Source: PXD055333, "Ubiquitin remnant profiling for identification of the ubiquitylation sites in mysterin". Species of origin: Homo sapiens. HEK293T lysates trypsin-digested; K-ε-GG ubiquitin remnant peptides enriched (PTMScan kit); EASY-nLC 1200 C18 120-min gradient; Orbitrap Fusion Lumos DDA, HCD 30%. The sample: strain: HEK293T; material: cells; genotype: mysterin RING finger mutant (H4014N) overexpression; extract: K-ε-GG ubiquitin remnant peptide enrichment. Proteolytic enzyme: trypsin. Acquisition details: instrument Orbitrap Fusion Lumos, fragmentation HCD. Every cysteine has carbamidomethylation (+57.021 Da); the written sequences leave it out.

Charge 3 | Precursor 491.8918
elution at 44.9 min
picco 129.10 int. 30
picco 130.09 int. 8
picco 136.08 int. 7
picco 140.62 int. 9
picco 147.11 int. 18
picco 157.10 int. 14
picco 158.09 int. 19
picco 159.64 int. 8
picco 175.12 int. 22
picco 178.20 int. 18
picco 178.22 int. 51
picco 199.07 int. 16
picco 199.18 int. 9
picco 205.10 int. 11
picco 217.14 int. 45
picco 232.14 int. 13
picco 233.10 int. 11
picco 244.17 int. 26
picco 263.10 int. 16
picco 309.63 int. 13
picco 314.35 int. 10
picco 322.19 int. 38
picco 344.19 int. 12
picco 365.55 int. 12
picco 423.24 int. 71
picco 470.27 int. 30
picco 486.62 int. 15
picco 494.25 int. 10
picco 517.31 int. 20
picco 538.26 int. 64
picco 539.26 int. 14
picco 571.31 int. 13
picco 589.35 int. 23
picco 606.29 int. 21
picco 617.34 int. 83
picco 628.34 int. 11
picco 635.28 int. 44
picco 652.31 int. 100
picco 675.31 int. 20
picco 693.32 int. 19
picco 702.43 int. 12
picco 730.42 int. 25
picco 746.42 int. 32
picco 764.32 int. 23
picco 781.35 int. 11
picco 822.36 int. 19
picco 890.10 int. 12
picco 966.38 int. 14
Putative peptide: K[GG]TFDSENDTFR (prob. 0.99)
Modified residues: a diglycine remnant of ubiquitin on K1; Elemental formula: C62H92N18O24; Calculated mass: 1472.6532 Da; Error: +0.3 ppm; Cleavages seen: 8 of 10; Protein: ER lumen protein-retaining receptor 3 (KDELR3, O43731); Position in protein: 84-94; Precursor neutral mass: 1472.654 Da
Ion assignments: y1-NH3 158.09, y1 175.12, int. FD 263.10, y2 322.19, b2 344.19, y3 423.24, y4 538.26, b4 606.29, y5-NH3 635.28, y5 652.31, b5-H2O 675.31, b5 693.32, y6-NH3 764.32, y6 781.35, b6 822.36, y8-NH3 966.38